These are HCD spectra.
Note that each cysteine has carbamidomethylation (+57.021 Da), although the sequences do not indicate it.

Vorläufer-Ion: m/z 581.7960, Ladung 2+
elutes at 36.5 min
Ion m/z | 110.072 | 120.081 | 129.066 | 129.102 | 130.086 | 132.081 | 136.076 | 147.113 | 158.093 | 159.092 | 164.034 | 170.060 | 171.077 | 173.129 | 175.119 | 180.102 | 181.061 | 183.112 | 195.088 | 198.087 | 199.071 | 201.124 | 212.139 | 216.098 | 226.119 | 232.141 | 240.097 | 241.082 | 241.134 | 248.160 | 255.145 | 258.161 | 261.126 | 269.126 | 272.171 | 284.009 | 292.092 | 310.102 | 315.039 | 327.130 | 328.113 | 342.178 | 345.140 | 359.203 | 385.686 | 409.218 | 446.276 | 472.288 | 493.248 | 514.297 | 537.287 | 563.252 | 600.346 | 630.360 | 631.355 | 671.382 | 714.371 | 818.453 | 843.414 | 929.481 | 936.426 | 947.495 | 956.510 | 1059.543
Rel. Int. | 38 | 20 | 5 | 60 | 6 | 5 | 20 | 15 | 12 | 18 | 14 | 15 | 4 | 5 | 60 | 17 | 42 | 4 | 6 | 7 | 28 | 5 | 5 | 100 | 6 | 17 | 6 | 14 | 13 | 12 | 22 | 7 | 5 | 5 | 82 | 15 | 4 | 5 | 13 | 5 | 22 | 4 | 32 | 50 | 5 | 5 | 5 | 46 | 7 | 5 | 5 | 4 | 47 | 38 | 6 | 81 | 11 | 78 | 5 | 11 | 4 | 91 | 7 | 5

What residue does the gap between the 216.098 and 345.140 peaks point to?
Difference 129.042, in line with glutamate (E) (residue mass 129.043).

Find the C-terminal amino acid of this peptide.
R (arginine).

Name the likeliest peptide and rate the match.
- SQEFAQLSPR, probability 99%

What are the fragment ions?
216.098: b2, 947.495: y8, 272.171: y2, 671.382: y6, 818.453: y7, 175.119: y1, 359.203: y3, 600.346: y5, 472.288: y4, 345.140: b3, 199.071: b2-NH3, 328.113: b3-NH3, 255.145: y2-NH3, 120.081: imm F, 158.093: y1-NH3, 929.481: y8-H2O, 198.087: b2-H2O, 173.129: int(LS-CO), 327.130: b3-H2O, 201.124: int(LS), 342.178: y3-NH3, 183.112: int(LS-H2O)

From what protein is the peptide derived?
Transmembrane protease serine 5 (TMPRSS5, Q9H3S3), residues 172 to 181.

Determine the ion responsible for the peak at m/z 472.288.
The ion y4 gives the peak at m/z 472.288; it corresponds to the last 4 residues (LSPR), charge 1+.

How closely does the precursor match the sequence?
The calculated m/z is 581.7962, so the error is -0.3 ppm.

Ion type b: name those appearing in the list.
b2 and b3.